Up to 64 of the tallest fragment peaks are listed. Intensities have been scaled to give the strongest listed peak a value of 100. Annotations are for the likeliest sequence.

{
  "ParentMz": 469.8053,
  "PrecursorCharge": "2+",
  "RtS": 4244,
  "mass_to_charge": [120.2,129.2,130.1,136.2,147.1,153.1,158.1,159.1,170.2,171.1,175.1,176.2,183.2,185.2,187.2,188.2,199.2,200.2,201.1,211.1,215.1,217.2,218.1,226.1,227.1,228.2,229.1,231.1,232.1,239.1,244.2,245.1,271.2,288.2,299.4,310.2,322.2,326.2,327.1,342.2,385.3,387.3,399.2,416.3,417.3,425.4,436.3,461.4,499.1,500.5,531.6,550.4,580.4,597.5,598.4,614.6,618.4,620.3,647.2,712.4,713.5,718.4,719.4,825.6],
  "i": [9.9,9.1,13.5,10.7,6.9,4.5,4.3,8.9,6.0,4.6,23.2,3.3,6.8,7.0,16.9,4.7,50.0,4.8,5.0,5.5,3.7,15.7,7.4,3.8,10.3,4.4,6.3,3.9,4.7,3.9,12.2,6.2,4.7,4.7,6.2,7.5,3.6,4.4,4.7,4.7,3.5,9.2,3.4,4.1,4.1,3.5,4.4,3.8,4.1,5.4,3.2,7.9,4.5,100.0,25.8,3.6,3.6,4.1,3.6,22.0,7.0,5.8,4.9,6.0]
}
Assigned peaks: 175.1: y(1)+ | 288.2: y(2)+ | 387.3: y(3)+ | 597.5: y(5)+ | 712.4: y(6)+ | 825.6: y(7)+ | 227.1: b(2)+ | 342.2: b(3)+ | 271.2: y(2)-NH3+ | 580.4: y(5)-NH3+ | 199.2: a(2)+ | 598.4: y(5)+ isotope | 713.5: y(6)+ isotope
Proposed sequence: IIDPLVLR
Assignment confidence: 99%
Formula: C44H79N11O11
Precursor error: -0.0 ppm
Matched intensity: 47%
Backbone bonds with an ion: 6 of 7
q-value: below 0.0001
Precursor neutral mass: 937.596 Da
Order not fixed by the main ion series: P4-L5

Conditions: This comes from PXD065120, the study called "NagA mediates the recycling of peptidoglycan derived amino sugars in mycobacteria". The sample was prepared from Mycolicibacterium smegmatis. Conditions of this sample: material: whole cells; medium: Middlebrook 7H9; time: mid-exponential phase (OD600 0.8); genotype: wild type. The peptides come from proteins digested with trypsin. Tandem mass spectra were obtained on Orbitrap Fusion. MS2 resolution: low (0.5 m/z tolerance).